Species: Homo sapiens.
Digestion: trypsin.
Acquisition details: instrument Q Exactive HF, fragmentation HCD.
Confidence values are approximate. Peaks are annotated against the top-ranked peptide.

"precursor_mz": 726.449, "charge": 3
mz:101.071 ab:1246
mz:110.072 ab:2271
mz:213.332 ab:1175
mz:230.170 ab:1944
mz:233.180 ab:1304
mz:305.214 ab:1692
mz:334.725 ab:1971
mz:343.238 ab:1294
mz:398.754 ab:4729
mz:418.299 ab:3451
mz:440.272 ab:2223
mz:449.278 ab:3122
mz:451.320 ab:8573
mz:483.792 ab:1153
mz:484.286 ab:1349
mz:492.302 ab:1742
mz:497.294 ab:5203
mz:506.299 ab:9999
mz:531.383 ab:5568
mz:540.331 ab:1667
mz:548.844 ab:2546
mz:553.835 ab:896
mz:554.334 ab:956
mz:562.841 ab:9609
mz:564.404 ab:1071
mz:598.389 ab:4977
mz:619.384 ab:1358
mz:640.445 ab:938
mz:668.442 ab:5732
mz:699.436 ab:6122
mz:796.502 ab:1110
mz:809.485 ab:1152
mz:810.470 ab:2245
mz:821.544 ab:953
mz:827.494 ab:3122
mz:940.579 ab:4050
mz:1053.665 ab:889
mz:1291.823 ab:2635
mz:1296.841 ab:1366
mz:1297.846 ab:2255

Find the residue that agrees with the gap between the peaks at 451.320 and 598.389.
Delta = 147.069; match: phenylalanine (F) (residue mass 147.068).

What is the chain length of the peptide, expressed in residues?
Its length is 13 residues.

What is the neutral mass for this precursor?
Neutral mass: 2176.325 Da; formula: (m/z − 1.00728) × 3.

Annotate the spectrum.
ion	m/z
Imm-Q	101.071
Imm-H	110.072
intact tag	305.214
b3++	334.725
b4++	398.754
b1	418.299
b5-H2O++	440.272
b5++	449.278
y1	451.320
b6-H2O++	497.294
b6++	506.299
b2	531.383
b7-H2O++	553.835
b7-NH3++	554.334
b7++	562.841
y2	598.389
b8++	619.384
a3	640.445
b3	668.442
y3	699.436
b4	796.502
y4-H2O	809.485
y4-NH3	810.470
y4	827.494
y5	940.579
y6	1053.665

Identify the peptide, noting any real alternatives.
[TMTpro]-LIHQTNLILQTFK[TMTpro], probability 99%

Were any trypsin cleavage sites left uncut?
Missed sites: 0.

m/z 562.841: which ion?
Ion b7++ is the peak at m/z 562.841: the first 7 residues (LIHQTNL), charge 2+.

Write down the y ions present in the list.
y1, y2, y3, y4, y5 and y6.

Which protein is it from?
Programmed cell death protein 10 (PDCD10, Q9BUL8), residues 197 to 209.